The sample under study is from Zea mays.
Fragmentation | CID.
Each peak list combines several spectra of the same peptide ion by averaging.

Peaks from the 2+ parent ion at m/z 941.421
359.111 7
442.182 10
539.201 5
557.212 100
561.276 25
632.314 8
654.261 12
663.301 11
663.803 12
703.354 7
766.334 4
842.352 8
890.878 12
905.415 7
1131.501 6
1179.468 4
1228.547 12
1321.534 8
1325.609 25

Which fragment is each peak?
557.212 is b5, 561.276 is y5, 1325.609 is y13, 890.878 is y17 2+, 663.803 is y13 2+ M+1, 1228.547 is y12, 654.261 is b6, 663.301 is y13 2+, 442.182 is b4, 632.314 is y6, 842.352 is y16 2+, 1321.534 is b13, 905.415 is y9, 359.111 is internal QDD, 703.354 is y7, 1131.501 is y11, 539.201 is b5-H2O, 1179.468 is b11

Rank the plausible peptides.
1. TPQDDPPPESDAAPTDTK, confident, 99%

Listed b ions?
b4, b5, b6, b11 and b13.